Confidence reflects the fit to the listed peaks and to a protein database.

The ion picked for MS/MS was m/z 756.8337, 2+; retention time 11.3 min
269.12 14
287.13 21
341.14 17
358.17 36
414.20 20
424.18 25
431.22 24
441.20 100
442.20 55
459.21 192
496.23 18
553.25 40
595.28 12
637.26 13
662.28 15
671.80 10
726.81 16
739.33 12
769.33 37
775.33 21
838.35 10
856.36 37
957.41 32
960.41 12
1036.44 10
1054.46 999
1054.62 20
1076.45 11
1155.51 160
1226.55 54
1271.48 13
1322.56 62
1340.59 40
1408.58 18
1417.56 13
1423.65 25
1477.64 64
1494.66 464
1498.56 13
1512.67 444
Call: ATNATPTSSEGSFDK [almost certain, 99%]
Mods: none
Chemical formula: C62H97N17O27
Backbone bonds with an ion: 9 of 14
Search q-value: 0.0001
Protein: Zinc finger CHCC-type domain-containing protein (PDIGIT_LOCUS2939, A0A9W4U601)
Species: Periconia digitata
Precursor neutral mass: 1511.653 Da
Order taken from the database: A1-T2, S9-E10, S12-K15
Fragment annotation: 269.12 = b3-H2O+; 287.13 = b3+; 341.14 = b4-NH3+; 358.17 = b4+; 431.22 = a5+; 441.20 = b5-H2O+; 442.20 = b5-NH3+; 459.21 = b5+; 496.23 = y4+; 553.25 = y5+; 662.28 = y13-NH3++; 769.33 = y7+; 838.35 = y8-H2O+; 856.36 = y8+; 957.41 = y9+; 960.41 = b10+; 1036.44 = y10-H2O+; 1054.46 = y10+; 1155.51 = y11+; 1226.55 = y12+; 1322.56 = y13-H2O+; 1340.59 = y13+; 1423.65 = y14-H2O+; 1512.67 = parent+

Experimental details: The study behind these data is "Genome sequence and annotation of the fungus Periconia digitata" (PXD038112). Sample source (organism): Periconia digitata. Protein digestion was performed with trypsin. Source instrument: timsTOF Pro.